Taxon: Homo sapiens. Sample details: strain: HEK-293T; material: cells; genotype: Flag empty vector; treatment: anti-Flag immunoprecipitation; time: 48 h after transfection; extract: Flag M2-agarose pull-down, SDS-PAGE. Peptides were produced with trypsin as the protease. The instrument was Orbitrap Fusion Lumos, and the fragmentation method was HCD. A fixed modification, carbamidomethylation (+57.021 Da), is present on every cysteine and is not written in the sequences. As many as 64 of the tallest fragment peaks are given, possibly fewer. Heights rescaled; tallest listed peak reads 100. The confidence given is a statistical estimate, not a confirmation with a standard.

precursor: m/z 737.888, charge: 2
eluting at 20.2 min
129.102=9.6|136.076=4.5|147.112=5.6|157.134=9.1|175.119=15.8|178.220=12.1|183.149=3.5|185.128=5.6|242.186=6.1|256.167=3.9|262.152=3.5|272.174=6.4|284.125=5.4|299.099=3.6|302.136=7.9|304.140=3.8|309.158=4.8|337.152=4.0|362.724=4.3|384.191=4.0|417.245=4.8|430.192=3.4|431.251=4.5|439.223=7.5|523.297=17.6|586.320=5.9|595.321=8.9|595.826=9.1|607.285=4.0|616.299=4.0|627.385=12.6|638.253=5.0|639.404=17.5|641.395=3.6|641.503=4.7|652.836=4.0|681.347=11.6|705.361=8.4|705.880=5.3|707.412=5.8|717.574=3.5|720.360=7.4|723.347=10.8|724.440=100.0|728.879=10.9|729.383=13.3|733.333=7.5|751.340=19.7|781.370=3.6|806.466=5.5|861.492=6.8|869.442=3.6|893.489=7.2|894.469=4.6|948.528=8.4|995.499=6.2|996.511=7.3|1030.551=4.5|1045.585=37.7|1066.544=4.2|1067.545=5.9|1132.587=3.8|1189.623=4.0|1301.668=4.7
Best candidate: IGDGSPSHPPILER
Reliability: 99%
Lower-ranked matches: nothing close
Mods: none
Theoretical neutral mass: 1473.7576 Da
Cleavages seen: 11 of 13
Neutral mass: 1473.761 Da
Ion assignments:
175.119 → y1
417.245 → y3
430.192 → b5
431.251 → y7(2+)
523.297 → y9(2+)
586.320 → b12(2+)
595.321 → y11(2+)
595.826 → y11(2+) M+1
627.385 → y5
652.836 → y12(2+)
681.347 → y13(2+)
707.412 → y6-NH3
723.347 → a8
724.440 → y6
728.879 → precursor-H2O(2+)
729.383 → precursor-NH3(2+)
733.333 → b8-H2O
751.340 → b8
861.492 → y7
948.528 → y8
1045.585 → y9
1189.623 → y11